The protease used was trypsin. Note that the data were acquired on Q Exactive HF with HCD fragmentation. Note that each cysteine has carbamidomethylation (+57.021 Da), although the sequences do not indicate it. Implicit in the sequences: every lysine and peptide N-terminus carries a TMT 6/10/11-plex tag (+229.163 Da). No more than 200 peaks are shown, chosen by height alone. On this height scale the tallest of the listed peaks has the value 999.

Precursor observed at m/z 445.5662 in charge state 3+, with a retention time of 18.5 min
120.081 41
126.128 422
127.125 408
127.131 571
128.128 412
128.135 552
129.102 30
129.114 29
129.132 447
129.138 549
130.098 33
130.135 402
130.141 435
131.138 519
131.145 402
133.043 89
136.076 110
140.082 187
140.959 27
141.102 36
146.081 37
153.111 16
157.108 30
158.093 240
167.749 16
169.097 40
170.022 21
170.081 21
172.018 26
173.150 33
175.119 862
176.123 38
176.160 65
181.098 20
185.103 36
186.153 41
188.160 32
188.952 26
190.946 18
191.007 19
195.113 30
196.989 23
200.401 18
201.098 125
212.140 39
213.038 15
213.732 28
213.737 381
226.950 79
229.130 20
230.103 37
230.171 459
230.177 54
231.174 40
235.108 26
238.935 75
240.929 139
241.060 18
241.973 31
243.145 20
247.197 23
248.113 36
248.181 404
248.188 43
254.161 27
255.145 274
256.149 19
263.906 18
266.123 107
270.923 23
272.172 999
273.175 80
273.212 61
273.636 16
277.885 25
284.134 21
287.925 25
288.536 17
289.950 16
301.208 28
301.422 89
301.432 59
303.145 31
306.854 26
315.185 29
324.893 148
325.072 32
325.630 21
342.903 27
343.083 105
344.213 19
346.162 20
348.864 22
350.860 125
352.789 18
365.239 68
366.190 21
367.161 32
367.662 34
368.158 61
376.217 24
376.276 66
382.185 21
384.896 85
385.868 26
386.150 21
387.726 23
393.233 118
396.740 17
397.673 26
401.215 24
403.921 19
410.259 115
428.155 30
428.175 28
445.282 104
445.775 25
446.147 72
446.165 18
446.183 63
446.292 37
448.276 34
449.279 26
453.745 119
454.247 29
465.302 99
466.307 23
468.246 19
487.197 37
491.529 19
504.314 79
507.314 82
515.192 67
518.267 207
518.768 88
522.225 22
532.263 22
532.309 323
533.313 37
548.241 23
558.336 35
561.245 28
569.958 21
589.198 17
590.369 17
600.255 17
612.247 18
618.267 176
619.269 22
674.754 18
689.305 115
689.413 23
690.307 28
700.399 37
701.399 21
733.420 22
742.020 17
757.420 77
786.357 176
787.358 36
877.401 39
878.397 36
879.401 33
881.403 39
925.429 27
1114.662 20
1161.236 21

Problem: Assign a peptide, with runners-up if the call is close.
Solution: YRPAGCEPR (firm, 99%)

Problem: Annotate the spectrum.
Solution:
- y1, 175.12
- y2, 272.17
- y3, 401.22
- y4, 561.25
- y5, 618.27
- y6, 689.31
- y7, 786.36
- b1, 393.23
- b5^2, 387.73
- b7^2, 532.26
- y1-H2O, 157.11
- y1-NH3, 158.09
- y2-H2O, 254.16
- y2-NH3, 255.15
- y5-H2O, 600.26
- y8-NH3, 925.43
- b2-NH3, 532.31
- b3-NH3^2, 315.19
- b4-NH3, 700.40
- b5-NH3, 757.42
- a1, 365.24
- internal PA-CO, 141.10
- internal PA, 169.10
- internal PAGC, 386.15
- internal PAGCE, 515.19
- internal PAGCEP, 612.25
- imm(R), 129.11
- imm(C(cam)), 133.04
- imm(Y), 136.08
- whole tag, 230.17
- reporter ion, 126.13
- reporter ion, 127.13
- reporter ion, 127.13
- reporter ion, 128.13
- reporter ion, 128.14
- reporter ion, 129.13
- reporter ion, 129.14
- reporter ion, 130.14
- reporter ion, 130.14
- reporter ion, 131.14
- reporter ion, 131.15
- y1 iso1, 176.12
- whole tag iso1, 231.17
- y2-NH3 iso1, 256.15
- y2 iso1, 273.18
- b2-NH3 iso1, 533.31
- y5 iso1, 619.27
- y6 iso1, 690.31
- b4-NH3 iso1, 701.40
- y7 iso1, 787.36

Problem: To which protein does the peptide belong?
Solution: Beta-1,4-galactosyltransferase 3 (B4galt3, Q91YY2), residues 116 to 124.

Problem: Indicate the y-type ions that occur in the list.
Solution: y1, y2, y3, y4, y5, y6 and y7.

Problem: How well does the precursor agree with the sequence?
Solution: By calculation the m/z is 445.5661, which means an error of +0.3 ppm.

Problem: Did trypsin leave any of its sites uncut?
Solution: No.